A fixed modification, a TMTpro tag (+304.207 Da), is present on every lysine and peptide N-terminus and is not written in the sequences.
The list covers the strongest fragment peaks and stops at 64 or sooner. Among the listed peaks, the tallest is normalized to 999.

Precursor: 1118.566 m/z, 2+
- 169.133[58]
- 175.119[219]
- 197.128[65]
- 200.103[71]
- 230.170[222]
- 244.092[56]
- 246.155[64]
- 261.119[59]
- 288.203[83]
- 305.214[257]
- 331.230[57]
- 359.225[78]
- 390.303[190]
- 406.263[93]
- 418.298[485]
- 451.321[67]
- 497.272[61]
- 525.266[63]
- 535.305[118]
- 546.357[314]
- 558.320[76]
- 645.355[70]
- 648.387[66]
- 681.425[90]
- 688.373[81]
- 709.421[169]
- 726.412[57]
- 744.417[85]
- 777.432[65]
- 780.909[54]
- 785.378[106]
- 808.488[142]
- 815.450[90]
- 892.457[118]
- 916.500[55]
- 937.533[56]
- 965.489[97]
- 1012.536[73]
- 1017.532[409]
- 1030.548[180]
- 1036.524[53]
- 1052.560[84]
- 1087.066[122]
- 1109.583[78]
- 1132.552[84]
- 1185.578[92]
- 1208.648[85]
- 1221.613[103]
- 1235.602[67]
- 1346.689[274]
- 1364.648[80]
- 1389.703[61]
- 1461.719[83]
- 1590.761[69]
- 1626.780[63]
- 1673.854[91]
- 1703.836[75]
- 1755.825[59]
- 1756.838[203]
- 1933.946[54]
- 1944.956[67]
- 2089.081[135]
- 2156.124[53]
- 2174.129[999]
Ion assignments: 418.298 b1, 546.357 b2, 305.214 cleaved tag, 175.119 y1, 390.303 a1, 709.421 b3, 808.488 b4, 681.425 a3, 1208.648 b8, 1052.560 b6, 1364.648 y13-CH4SO, 1109.583 b7, 1235.602 y12-CH4SO, 246.155 y2, 1626.780 y15-CH4SO, 937.533 b5
Top hit: LQYVEDGVYSM[Oxidation]QVASAR
How sure: high, 99%
Alternatives: none found
Modified residues: oxidation on M11
Formula: C91[13C]7H155N23[15N]2O32S
Explained intensity: 31%
Backbone bonds with an ion: 10 of 16
Source protein: Cytoskeleton-associated protein 4 (Ckap4, Q8BMK4)
Protein positions: 393-409
Order not shown by the fragments: Y9-S15

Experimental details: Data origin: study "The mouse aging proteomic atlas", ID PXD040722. Source species: Mus musculus. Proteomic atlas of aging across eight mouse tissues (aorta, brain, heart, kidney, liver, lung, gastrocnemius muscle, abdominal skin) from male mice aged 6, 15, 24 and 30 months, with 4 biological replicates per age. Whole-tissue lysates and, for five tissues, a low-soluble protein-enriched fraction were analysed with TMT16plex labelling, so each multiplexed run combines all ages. Sample details: strain: C57BL/6J; genotype: wild type; mixed in run: ages 6, 15, 24 and 30 months. The protease here was trypsin. Mass spectrometer: Orbitrap Fusion Lumos.